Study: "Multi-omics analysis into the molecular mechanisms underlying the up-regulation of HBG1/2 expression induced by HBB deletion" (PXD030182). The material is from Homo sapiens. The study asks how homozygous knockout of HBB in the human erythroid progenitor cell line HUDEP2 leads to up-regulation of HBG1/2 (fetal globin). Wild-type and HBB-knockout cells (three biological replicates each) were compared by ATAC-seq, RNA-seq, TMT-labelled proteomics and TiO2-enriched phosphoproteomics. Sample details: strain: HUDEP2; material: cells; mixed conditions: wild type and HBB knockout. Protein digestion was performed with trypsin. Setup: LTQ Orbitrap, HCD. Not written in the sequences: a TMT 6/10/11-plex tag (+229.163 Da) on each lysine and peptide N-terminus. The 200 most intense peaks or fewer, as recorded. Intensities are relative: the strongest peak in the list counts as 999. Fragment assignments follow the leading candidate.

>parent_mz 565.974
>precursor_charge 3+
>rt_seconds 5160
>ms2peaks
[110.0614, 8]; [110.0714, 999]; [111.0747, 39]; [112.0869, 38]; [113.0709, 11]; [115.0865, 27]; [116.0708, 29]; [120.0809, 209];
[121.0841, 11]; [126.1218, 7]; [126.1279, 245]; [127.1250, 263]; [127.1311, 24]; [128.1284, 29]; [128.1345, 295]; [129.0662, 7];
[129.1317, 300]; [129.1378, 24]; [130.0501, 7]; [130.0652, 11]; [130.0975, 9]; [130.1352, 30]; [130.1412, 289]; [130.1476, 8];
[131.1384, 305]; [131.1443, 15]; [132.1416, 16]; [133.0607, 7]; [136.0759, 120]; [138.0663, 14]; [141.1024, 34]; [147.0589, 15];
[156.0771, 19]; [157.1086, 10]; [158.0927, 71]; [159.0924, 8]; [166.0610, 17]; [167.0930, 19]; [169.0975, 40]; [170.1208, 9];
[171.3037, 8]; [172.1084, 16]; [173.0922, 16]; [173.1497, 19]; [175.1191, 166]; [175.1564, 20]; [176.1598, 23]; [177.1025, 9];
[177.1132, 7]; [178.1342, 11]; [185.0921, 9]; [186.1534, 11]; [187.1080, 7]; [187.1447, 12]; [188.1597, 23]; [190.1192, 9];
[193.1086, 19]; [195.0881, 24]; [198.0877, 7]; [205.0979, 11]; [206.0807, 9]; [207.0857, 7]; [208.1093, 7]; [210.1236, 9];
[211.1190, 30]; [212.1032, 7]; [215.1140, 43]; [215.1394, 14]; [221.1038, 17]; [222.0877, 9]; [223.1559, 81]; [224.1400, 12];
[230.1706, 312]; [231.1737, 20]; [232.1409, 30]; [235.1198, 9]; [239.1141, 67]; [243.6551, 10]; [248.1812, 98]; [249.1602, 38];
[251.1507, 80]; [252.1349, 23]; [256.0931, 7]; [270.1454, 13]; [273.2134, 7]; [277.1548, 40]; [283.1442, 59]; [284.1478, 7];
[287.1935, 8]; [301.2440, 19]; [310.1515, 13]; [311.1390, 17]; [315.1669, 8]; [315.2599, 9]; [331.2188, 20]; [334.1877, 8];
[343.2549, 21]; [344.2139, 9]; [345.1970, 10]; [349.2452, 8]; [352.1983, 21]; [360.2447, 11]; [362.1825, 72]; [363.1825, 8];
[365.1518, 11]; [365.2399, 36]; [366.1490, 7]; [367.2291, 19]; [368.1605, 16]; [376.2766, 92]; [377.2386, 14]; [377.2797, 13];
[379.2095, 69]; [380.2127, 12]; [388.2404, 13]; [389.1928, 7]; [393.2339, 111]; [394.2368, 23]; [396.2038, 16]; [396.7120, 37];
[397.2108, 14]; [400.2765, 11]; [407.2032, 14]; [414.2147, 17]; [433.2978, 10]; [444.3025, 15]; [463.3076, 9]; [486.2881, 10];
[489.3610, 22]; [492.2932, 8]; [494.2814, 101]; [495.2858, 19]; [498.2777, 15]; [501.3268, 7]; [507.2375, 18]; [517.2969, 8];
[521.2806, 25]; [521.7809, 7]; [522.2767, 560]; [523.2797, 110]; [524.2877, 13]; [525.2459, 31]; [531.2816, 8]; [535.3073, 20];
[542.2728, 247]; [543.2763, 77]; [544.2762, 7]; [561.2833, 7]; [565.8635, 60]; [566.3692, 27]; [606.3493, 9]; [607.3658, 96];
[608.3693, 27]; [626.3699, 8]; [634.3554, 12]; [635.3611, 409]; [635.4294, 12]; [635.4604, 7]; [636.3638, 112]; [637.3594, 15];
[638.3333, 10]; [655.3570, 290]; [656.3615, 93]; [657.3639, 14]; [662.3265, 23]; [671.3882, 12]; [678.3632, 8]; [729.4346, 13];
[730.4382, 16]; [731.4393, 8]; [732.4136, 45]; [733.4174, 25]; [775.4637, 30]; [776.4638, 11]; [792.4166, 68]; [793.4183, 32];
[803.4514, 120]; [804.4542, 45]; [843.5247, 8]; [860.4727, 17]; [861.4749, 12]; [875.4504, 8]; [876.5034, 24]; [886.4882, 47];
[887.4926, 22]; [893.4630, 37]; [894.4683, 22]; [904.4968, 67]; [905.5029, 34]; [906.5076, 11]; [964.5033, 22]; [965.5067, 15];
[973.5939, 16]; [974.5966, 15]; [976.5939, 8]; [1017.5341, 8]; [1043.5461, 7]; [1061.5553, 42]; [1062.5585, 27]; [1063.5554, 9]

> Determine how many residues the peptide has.
It has 12 residues.

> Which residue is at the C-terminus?
Arginine, i.e. R.

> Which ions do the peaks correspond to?
175.1191 → y(1)
232.1409 → y(2)
379.2095 → y(3)
542.2728 → y(4)
655.3570 → y(5)
792.4166 → y(6)
396.7120 → y(6) 2+
893.4630 → y(7)
964.5033 → y(8)
1061.5553 → y(9)
531.2816 → y(9) 2+
393.2339 → b(1)
522.2767 → b(2)
635.3611 → b(3)
732.4136 → b(4)
803.4514 → b(5)
904.4968 → b(6)
521.2806 → b(7) 2+
157.1086 → y(1)-H2O
158.0927 → y(1)-NH3
215.1140 → y(2)-NH3
362.1825 → y(3)-NH3
525.2459 → y(4)-NH3
638.3333 → y(5)-NH3
875.4504 → y(7)-H2O
1043.5461 → y(9)-H2O
886.4882 → b(6)-H2O
365.2399 → a(1)
494.2814 → a(2)
607.3658 → a(3)
876.5034 → a(6)
141.1024 → PA-CO internal
169.0975 → PA internal
173.0922 → AT internal
177.1025 → FG-CO internal
205.0979 → FG internal
211.1190 → TH-CO internal
221.1038 → TH-H2O internal
223.1559 → HL-CO internal
239.1141 → TH internal
249.1602 → LY-CO internal
251.1507 → HL internal
252.1349 → PAT-H2O internal
270.1454 → PAT internal
277.1548 → LY internal
283.1442 → YF-CO internal
310.1515 → ATH internal
311.1390 → YF internal
334.1877 → THL-H2O internal
352.1983 → THL internal
368.1605 → YFG internal
407.2032 → PATH internal
414.2147 → HLY internal
561.2833 → HLYF internal
110.0714 → imm(H)
112.0869 → imm(R-NH3)
120.0809 → imm(F)
136.0759 → imm(Y)
230.1706 → cleaved tag
126.1218 → tag reporter
126.1279 → tag reporter
127.1250 → tag reporter
127.1311 → tag reporter
128.1284 → tag reporter
128.1345 → tag reporter
129.1317 → tag reporter
129.1378 → tag reporter
130.1352 → tag reporter
130.1412 → tag reporter
130.1476 → tag reporter
131.1384 → tag reporter
131.1443 → tag reporter
111.0747 → imm(H) iso1
121.0841 → imm(F) iso1
132.1416 → tag reporter iso1
231.1737 → cleaved tag iso1
284.1478 → YF-CO internal iso1
363.1825 → y(3)-NH3 iso1
380.2127 → y(3) iso1
394.2368 → b(1) iso1
397.2108 → y(6) 2+ iso1
495.2858 → a(2) iso1
521.7809 → b(7) 2+ iso1
523.2797 → b(2) iso1
524.2877 → b(2) iso2
543.2763 → y(4) iso1
544.2762 → y(4) iso2
608.3693 → a(3) iso1
636.3638 → b(3) iso1
656.3615 → y(5) iso1
657.3639 → y(5) iso2
733.4174 → b(4) iso1
793.4183 → y(6) iso1
804.4542 → b(5) iso1
887.4926 → b(6)-H2O iso1
894.4683 → y(7) iso1
905.5029 → b(6) iso1
906.5076 → b(6) iso2
965.5067 → y(8) iso1
1062.5585 → y(9) iso1
1063.5554 → y(9) iso2

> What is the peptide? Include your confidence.
YEIPATHLYFGR [99%]

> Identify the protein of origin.
F-box/LRR-repeat protein 3 (FBXL3, Q9UKT7), residues 306 to 317.

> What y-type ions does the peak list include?
y1, y2, y3, y4, y5, y6, y7, y8 and y9.

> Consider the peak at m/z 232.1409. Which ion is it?
m/z: 232.1409 | Ion: y(2) | Description: the last 2 residues (GR), charge 1+